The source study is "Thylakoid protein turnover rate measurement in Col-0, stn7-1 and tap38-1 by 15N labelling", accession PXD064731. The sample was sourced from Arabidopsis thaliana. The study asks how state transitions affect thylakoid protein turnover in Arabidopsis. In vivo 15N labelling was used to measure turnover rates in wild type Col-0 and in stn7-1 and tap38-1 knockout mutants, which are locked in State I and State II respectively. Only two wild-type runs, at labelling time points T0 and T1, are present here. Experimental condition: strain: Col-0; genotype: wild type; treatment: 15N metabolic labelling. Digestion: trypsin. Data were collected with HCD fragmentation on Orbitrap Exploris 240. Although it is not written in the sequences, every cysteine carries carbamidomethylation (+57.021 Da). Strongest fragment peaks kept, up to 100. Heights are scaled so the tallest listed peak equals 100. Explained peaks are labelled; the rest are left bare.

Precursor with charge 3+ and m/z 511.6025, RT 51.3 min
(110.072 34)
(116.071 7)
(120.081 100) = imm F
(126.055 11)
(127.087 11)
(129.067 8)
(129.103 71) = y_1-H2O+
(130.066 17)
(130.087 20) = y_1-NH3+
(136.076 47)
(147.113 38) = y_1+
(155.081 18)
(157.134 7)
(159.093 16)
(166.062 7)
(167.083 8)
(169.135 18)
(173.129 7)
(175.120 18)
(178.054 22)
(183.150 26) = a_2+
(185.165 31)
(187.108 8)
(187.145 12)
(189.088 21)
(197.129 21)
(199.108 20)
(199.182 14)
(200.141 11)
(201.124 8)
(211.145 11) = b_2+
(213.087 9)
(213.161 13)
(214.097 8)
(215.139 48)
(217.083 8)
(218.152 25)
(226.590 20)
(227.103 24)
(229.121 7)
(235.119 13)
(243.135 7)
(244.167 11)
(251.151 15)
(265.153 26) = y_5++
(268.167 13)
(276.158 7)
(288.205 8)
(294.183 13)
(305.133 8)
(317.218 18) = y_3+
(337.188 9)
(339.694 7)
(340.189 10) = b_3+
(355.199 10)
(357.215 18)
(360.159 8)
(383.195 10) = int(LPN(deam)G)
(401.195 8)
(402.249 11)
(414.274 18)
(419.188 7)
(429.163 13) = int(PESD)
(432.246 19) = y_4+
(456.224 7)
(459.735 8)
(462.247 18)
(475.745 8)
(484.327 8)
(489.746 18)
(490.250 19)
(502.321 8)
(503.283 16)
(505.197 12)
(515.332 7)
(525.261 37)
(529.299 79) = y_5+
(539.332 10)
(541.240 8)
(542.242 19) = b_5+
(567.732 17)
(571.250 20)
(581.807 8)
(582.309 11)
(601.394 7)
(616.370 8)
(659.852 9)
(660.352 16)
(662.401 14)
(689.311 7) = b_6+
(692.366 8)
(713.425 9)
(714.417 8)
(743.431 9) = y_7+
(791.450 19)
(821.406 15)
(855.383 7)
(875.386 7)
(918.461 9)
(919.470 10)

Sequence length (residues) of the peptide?
Residue count: 14.

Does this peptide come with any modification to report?
Modified: yes (deamidation on N11).

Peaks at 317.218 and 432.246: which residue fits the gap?
The gap equals 115.028 and corresponds to asparagine (N) with deamidation, which has a residue mass of 115.027.

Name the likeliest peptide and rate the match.
LPESDFTTLPN(deam)GLK
ID confidence: 0.99
Alternatives: none